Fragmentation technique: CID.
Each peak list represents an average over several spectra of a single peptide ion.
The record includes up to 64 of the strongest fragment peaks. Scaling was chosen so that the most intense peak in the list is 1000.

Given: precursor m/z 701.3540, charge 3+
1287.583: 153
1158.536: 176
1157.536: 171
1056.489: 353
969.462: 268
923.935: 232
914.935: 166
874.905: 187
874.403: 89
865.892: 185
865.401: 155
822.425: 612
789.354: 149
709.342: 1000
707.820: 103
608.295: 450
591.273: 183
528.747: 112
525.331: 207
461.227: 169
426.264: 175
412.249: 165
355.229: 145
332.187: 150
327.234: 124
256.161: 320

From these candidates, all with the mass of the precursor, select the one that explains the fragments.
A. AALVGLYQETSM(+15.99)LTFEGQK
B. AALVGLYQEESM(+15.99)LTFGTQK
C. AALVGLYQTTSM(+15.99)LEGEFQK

A: AALVGLYQETSM(+15.99)LTFEGQK. b and y ions matched to peaks: 17 for A, 9 for B and 9 for C.

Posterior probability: 99%
Labelled peaks: y3 at 332.187; y4 at 461.227; y5 at 608.295; y6 at 709.342; y7 at 822.425; y8 at 969.462; y9 at 1056.489; y9²⁺ at 528.747; y10 at 1157.536; y12²⁺ at 707.820; y13²⁺ at 789.354; y15²⁺ at 874.403; y16²⁺ at 923.935; b3 at 256.161; b4 at 355.229; b5 at 412.249; b6 at 525.331; y5-NH3 at 591.273; y15-H2O²⁺ at 865.401; y15-NH3²⁺ at 865.892; y16-H2O²⁺ at 914.935; a4 at 327.234; y10 13C at 1158.536